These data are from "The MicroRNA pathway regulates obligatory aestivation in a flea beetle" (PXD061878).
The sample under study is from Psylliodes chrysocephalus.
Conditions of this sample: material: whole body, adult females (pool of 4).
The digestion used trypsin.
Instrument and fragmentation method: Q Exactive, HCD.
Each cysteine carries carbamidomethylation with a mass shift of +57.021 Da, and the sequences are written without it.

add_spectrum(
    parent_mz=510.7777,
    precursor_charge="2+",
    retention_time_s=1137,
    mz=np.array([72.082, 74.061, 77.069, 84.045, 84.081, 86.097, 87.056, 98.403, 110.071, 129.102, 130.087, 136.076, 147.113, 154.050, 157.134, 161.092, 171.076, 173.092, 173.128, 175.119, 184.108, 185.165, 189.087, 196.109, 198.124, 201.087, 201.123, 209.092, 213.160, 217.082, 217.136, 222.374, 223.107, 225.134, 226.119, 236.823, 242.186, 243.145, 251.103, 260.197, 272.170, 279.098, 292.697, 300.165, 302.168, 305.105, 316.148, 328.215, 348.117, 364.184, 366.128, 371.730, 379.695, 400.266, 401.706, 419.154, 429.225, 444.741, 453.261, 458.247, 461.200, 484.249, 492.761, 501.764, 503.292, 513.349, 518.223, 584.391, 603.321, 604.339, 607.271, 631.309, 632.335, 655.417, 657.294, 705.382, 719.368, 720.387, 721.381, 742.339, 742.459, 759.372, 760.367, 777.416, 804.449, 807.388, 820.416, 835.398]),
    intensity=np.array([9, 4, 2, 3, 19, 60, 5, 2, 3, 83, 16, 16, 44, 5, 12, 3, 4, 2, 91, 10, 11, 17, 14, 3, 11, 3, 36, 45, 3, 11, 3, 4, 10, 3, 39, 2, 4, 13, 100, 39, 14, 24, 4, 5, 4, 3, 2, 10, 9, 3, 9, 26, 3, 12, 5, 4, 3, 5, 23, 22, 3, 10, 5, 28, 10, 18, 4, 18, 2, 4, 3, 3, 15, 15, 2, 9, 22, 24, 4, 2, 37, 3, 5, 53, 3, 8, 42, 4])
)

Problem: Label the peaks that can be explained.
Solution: [(175.119, "y1"), (272.170, "y2"), (400.266, "y3"), (513.349, "y4"), (584.391, "y5"), (292.697, "y5^2"), (655.417, "y6"), (328.215, "y6^2"), (742.459, "y7"), (371.730, "y7^2"), (453.261, "y8^2"), (279.098, "b2"), (366.128, "b3"), (348.117, "b3-H2O"), (419.154, "b4-H2O"), (251.103, "a2"), (501.764, "parent-H2O^2"), (84.081, "Imm-K-NH3"), (86.097, "Imm-L/I"), (136.076, "Imm-Y")]

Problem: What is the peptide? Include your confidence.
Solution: DYSAALKPR (high, 99%)

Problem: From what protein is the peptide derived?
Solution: chitinase (PSYICH_LOCUS11737, A0A9P0CX17), residues 175 to 183.